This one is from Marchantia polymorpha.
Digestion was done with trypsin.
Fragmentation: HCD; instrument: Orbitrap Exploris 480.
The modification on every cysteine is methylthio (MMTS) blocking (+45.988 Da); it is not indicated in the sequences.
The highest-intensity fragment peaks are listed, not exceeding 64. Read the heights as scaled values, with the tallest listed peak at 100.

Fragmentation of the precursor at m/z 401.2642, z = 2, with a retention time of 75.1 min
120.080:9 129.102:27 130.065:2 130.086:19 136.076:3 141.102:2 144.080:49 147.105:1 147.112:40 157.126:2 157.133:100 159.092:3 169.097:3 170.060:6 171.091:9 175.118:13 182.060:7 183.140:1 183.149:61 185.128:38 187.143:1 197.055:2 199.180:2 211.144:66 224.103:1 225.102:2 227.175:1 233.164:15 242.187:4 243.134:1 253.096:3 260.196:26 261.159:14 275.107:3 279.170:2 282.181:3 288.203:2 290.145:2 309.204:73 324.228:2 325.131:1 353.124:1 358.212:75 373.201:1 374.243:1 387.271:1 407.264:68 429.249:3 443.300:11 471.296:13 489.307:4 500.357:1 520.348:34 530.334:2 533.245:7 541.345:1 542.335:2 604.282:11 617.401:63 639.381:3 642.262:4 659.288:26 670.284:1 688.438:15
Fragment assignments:
| m/z | ion |
|---|---|
| 147.11 | y1 |
| 260.20 | y2 |
| 407.26 | y3 |
| 520.35 | y4 |
| 617.40 | y5 |
| 309.20 | y5^2+ |
| 688.44 | y6 |
| 185.13 | b2 |
| 282.18 | b3 |
| 542.34 | b5 |
| 129.10 | y1-H2O |
| 130.09 | y1-NH3 |
| 242.19 | y2-H2O |
| 157.13 | a2 |
| 141.10 | internal-AP-CO |
| 169.10 | internal-AP |
| 183.15 | internal-PI-CO |
| 211.14 | internal-PI |
| 233.16 | internal-IF-CO |
| 261.16 | internal-IF |
| 358.21 | internal-PIF |
| 374.24 | internal-IFL |
| 429.25 | internal-APIF |
| 471.30 | internal-PIFL |
| 120.08 | imm. F |
Best candidate: LAPIFLK (99%)
Mods: none | Chemical formula: C41H68N8O8 | Calculated mass: 800.5160 Da | Intensity explained: 80% | Cleavages seen: 6 of 6 | Stretches of unproven order: none